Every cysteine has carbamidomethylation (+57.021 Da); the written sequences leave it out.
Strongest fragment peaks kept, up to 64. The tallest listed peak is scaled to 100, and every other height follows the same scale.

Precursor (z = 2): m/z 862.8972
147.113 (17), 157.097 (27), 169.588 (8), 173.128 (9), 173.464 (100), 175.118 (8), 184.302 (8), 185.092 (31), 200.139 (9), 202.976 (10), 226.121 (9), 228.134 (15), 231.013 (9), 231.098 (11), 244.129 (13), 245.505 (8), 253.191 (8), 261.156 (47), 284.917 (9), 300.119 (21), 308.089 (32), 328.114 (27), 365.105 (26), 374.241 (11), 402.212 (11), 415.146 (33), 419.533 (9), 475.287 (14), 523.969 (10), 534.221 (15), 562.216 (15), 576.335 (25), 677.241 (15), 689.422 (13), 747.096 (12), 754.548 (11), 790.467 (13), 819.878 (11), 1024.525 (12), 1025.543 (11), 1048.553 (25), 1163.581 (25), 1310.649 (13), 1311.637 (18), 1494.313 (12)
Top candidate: SPDDFDEETLTTINK (high)
Mass error: +0.6 ppm; Share of listed intensity explained: 55%; Bonds covered: 12 of 14; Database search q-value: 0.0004
Fragment assignments: {"y1": 147.11, "y2": 261.16, "y3": 374.24, "y4": 475.29, "y5": 576.34, "y6": 689.42, "y7": 790.47, "y9": 1048.55, "y10": 1163.58, "y11": 1310.65, "b2": 185.09, "b3": 300.12, "b4": 415.15, "b5": 562.22, "b6": 677.24, "y2-NH3": 244.13, "a2": 157.10, "a5": 534.22, "IN-CO internal": 200.14, "IN internal": 228.13, "ET internal": 231.10, "PDD internal": 328.11}

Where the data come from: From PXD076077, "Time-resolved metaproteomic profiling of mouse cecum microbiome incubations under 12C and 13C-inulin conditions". The enzyme used for digestion was trypsin. Run on Orbitrap Fusion, fragmented with HCD.